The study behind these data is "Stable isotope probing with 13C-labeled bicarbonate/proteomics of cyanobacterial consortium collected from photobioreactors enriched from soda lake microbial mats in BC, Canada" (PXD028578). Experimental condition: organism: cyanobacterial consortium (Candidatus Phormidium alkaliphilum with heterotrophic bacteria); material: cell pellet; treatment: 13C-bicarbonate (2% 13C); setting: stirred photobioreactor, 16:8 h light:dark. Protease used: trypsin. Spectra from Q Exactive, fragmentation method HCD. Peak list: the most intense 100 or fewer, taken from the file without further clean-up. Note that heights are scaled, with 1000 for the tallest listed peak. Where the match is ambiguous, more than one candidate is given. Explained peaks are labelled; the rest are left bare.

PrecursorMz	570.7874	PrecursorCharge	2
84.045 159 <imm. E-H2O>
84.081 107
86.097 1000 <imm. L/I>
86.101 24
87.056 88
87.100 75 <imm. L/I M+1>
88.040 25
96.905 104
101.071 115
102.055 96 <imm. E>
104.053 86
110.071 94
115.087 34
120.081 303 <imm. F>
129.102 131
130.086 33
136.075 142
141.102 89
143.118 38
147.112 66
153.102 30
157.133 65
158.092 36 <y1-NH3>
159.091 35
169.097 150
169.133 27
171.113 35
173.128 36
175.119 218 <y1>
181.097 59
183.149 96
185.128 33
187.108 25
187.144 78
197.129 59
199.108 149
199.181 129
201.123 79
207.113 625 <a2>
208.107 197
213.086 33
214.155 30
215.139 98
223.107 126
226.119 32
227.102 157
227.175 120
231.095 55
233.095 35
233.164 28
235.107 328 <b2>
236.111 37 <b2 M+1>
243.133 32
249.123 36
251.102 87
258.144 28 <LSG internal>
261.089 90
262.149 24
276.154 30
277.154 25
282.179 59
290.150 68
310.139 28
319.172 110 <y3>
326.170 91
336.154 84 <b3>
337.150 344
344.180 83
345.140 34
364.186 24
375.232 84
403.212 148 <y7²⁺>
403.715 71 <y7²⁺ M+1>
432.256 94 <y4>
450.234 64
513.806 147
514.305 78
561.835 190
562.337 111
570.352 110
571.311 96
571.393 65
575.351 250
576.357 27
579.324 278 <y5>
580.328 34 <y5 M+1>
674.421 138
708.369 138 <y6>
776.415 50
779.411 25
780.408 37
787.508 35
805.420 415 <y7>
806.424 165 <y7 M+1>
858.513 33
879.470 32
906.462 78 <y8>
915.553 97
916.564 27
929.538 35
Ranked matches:
#1 SFTPEFLSGR (near certain, 99%)
Modifications: none
Chemical formula: C52H77N13O16
Calculated monoisotopic mass: 1139.5611 Da
Bonds covered: 7 of 9